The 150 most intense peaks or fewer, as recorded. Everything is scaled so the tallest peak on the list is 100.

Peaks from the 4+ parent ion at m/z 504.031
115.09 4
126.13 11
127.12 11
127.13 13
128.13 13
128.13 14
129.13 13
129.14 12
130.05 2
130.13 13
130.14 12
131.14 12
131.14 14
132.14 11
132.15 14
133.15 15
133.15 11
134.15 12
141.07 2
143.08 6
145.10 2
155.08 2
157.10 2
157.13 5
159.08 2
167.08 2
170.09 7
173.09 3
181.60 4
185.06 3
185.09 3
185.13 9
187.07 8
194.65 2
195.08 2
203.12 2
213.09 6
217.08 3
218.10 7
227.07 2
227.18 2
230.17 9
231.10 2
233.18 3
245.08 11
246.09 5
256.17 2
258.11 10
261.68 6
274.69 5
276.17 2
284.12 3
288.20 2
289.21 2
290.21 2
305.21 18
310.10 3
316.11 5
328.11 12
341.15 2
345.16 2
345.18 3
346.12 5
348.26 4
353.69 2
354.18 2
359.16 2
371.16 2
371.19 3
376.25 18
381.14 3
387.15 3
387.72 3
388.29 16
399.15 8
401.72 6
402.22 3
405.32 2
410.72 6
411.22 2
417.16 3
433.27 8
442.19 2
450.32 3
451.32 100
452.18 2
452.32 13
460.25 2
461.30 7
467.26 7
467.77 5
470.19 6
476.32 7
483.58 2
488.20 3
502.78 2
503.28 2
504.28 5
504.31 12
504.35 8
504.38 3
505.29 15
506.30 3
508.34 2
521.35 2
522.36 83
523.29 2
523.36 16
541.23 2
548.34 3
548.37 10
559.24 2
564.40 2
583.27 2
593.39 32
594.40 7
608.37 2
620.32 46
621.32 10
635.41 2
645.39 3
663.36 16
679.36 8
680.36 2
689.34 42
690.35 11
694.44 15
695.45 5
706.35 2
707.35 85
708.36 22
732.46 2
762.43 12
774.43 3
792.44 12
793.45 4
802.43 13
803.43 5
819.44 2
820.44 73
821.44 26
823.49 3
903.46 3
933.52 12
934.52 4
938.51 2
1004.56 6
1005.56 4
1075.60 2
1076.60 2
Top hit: [TMTpro]-AEDSLLAADETAAK[TMTpro] (near certain)
Protein match: Tropomyosin 1, alpha (Tpm1, F8WID5)
Location: 67-80
Order taken from the database: E2-D3
Marked peaks: 115.09 int(AA-CO); 126.13 reporter ion; 127.12 reporter ion; 127.13 reporter ion; 128.13 reporter ion; 128.13 reporter ion; 129.13 reporter ion; 129.14 reporter ion; 130.13 reporter ion; 130.14 reporter ion; 131.14 reporter ion; 131.14 reporter ion; 132.14 reporter ion; 132.15 reporter ion; 133.15 reporter ion; 133.15 reporter ion; 134.15 reporter ion; 143.08 int(AA); 145.10 int(TA-CO); 155.08 int(TA-H2O); 157.13 int(LA-CO); 159.08 int(AD-CO); 173.09 int(TA); 185.13 int(LA); 187.07 int(AD); 213.09 int(ET-H2O); 217.08 int(ED-CO); 227.07 int(ED-H2O); 227.18 int(LL); 231.10 int(ET); 245.08 int(ED); 256.17 int(LAA); 258.11 int(AAD); 261.68 y2 2+; 305.21 tag ion; 316.11 int(ADE); 328.11 int(DET-H2O); 346.12 int(DET); 348.26 a1; 371.19 int(LAAD); 376.25 b1; 387.15 int(AADE); 417.16 int(ADET); 451.32 y1; 452.32 y1 M+1; 504.35 y2-H2O; 522.36 y2; 523.36 y2 M+1; 593.39 y3; 594.40 y3 M+1; 620.32 b3; 621.32 b3 M+1; 679.36 a4; 680.36 a4 M+1; 689.34 b4-H2O; 690.35 b4-H2O M+1; 694.44 y4; 695.45 y4 M+1; 707.35 b4; 708.36 b4 M+1; 792.44 a5; 793.45 a5 M+1; 802.43 b5-H2O; 803.43 b5-H2O M+1; 819.44 y13 2+; 820.44 b5; 821.44 b5 M+1; 823.49 y5; 933.52 b6; 934.52 b6 M+1; 938.51 y6; 1004.56 b7; 1005.56 b7 M+1; 1075.60 b8; 1076.60 b8 M+1

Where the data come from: The origin of the sample is Mus musculus. Experimental condition: multiplex: pooled TMTpro-16plex channels of mixed experimental conditions. Enzyme used for proteolysis: trypsin. Instrument: Orbitrap Eclipse, HCD.